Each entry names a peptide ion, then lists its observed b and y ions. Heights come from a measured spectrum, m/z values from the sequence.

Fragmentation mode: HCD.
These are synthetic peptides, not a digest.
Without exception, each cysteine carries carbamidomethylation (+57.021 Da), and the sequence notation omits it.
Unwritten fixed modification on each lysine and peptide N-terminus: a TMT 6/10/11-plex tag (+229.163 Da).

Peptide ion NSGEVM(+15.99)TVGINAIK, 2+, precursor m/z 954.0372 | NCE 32
344.213	29	b1
376.276	100	y1
431.245	17	b2
488.267	9	b3
489.360	27	y2
560.397	23	y3
617.309	56	b4
674.440	42	y4
716.378	43	b5
787.524	8	y5
844.545	61	y6
863.413	12	b6
943.614	30	y7
964.461	12	b7
1044.661	19	y8
1063.529	17	b8
1120.551	8	b9
1191.697	6	y9
1233.635	8	b10
1290.765	4	y10
1347.678	4	b11
1418.715	9	b12
1476.829	1	y12
1531.799	6	b13
1563.861	3	y13

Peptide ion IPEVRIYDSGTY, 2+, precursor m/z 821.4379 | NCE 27
182.081	2	y1
283.129	2	y2
343.254	62	b1
469.305	1	b6²⁺
550.837	2	b7²⁺
569.350	14	b3
608.350	56	b8²⁺
650.314	2	y11²⁺
651.866	2	b9²⁺
668.418	2	b4
680.377	2	b10²⁺
730.901	13	b11²⁺
974.458	2	y8
1073.526	18	y9
1215.693	1	b8
1299.622	100	y11

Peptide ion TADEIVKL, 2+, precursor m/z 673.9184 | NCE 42
331.218	36	b1
402.255	19	b2
489.360	52	y2
517.282	89	b3
588.428	38	y3
608.371	11	b7²⁺
646.325	100	b4
701.512	14	y4
759.409	63	b5
830.555	19	y5
858.477	37	b6
945.582	7	y6
1016.619	10	y7

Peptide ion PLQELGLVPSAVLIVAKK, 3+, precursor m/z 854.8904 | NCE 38
367.270	2	y2²⁺
376.276	44	y1
402.789	13	y3²⁺
440.307	22	b2
452.323	24	y4²⁺
508.865	23	y5²⁺
565.407	23	y6²⁺
568.366	21	b3
614.941	10	y7²⁺
650.460	7	y8²⁺
693.976	3	y9²⁺
697.408	45	b4
733.534	31	y2
742.502	77	y10²⁺
792.037	9	y11²⁺
804.571	55	y3
810.492	28	b5
867.514	87	b6
877.089	6	y13²⁺
903.639	60	y4
933.631	5	y14²⁺
980.598	88	b7
1016.723	36	y5
1079.666	100	b8
1094.198	5	b17²⁺
1129.807	23	y6
1228.876	7	y7
1299.913	3	y8
1334.788	5	b11
1386.945	2	y9
1433.857	3	b12
1483.998	24	y10
1583.066	2	y11

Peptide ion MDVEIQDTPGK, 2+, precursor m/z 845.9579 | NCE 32
361.211	22	b1
376.276	17	y1
433.297	6	y2
476.238	80	b2
530.350	97	y3
575.306	25	b3
631.398	100	y4
704.349	63	b4
746.425	22	y5
817.433	31	b5
874.483	24	y6
945.491	13	b6
987.567	14	y7
1060.518	52	b7
1116.610	10	y8
1161.566	15	b8
1215.678	9	y9
1330.705	5	y10

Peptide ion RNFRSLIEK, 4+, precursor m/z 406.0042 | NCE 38
193.639	7	b1²⁺
250.661	4	b2²⁺
268.499	19	b4³⁺
297.510	14	b5³⁺
324.195	3	b3²⁺
335.205	6	b6³⁺
372.900	5	b7³⁺
376.276	79	y1
386.271	3	b1
402.246	4	b4²⁺
415.914	8	b8³⁺
445.762	6	b5²⁺
487.813	1	y6²⁺
502.304	13	b6²⁺
505.318	100	y2
558.846	6	b7²⁺
561.348	4	y7²⁺
618.402	16	y3
623.367	13	b8²⁺
647.383	3	b3
731.486	3	y4
818.518	3	y5

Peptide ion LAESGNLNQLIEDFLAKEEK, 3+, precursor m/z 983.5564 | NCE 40
343.254	48	b1
376.276	55	y1
414.291	35	b2
496.313	6	y4²⁺
505.318	26	y2
531.832	11	y5²⁺
543.334	46	b3
588.374	10	y6²⁺
630.366	27	b4
634.361	28	y3
661.908	33	y7²⁺
687.387	26	b5
719.421	8	y8²⁺
783.943	4	y9²⁺
801.430	100	b6
840.485	7	y10²⁺
914.514	39	b7
991.619	27	y4
1028.557	45	b8
1062.656	31	y5
1156.616	30	b9
1175.740	16	y6
1269.700	17	b10
1322.808	11	y7
1382.784	5	b11
1437.835	9	y8
1566.878	12	y9
1626.854	5	b13
1679.962	7	y10

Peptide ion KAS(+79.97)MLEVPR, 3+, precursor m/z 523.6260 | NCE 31
175.119	79	y1
272.172	49	y2
294.218	50	b1²⁺
329.736	48	b2²⁺
371.240	100	y3
413.235	9	b3²⁺
500.283	34	y4
535.298	19	b5²⁺
599.819	70	b6²⁺
613.367	41	y5
649.353	38	b7²⁺
697.880	9	b8²⁺
744.407	51	y6